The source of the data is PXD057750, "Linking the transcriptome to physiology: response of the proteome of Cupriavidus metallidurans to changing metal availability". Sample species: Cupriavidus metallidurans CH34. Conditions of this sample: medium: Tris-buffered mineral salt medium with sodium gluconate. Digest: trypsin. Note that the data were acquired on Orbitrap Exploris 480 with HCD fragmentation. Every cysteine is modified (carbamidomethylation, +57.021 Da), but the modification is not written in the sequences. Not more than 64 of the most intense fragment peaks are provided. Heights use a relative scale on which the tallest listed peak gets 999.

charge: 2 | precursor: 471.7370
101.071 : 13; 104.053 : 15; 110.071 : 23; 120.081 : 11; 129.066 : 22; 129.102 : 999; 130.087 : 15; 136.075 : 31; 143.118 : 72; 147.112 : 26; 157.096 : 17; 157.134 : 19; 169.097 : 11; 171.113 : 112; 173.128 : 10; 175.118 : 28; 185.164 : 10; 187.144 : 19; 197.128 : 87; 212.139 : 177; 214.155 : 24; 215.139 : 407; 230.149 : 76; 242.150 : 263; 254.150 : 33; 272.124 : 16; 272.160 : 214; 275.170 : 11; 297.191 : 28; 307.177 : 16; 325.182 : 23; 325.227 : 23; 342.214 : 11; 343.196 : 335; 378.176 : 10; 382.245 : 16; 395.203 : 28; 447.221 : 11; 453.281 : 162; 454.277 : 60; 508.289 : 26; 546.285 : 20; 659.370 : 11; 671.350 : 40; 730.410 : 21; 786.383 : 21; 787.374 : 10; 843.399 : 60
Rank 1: VGDYLYGR
Match probability: 0.99
Chemical formula: C43H63N11O13 | Theoretical neutral mass: 941.4607 Da | Precursor mass error: -1.3 ppm | Bonds covered: 6 of 7 | Precursor neutral mass: 941.459 Da | Order not shown by the fragments: Y6-G7
Identified fragments: 175.118 = y1, 395.203 = y3, 508.289 = y4, 671.350 = y5, 786.383 = y6, 843.399 = y7, 157.096 = b2, 272.124 = b3, 378.176 = y3-NH3, 129.102 = a2, 136.075 = imm Y